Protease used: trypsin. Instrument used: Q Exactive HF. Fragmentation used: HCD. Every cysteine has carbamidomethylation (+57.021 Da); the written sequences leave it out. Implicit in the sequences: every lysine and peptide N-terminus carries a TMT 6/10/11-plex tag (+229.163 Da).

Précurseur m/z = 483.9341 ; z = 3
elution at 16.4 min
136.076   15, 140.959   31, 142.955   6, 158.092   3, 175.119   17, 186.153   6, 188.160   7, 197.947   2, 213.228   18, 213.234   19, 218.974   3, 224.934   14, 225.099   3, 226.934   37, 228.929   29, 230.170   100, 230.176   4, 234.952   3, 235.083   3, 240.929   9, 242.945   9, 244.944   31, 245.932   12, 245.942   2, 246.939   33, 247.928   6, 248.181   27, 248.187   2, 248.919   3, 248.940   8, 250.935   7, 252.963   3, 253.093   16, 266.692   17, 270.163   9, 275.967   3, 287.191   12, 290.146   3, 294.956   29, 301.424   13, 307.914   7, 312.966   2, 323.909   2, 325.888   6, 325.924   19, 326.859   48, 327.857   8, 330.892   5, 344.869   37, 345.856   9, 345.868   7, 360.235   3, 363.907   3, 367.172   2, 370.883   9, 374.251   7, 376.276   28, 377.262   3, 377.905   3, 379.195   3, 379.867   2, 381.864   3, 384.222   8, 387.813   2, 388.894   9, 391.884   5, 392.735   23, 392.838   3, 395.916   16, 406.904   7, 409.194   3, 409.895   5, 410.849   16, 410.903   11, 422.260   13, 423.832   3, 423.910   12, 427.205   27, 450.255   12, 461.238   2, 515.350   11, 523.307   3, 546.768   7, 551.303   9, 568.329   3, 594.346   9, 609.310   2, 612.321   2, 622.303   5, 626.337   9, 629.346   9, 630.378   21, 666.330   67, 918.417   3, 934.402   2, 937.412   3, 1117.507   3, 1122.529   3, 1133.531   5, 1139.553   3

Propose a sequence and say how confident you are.
GYTDHDRK - 99%

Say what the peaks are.
y1 376.28, y2²⁺ 266.69, y4²⁺ 392.74, b1 287.19, b2 450.26, b3 551.30, b4 666.33, b6 918.42, y2-NH3 515.35, y3-NH3 630.38, y4-NH3²⁺ 384.22, a2 422.26, a3 523.31, internal-HDR 409.19, Y immonium 136.08, whole tag 230.17

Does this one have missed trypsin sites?
The chain stayed uncut after R7, which makes 1.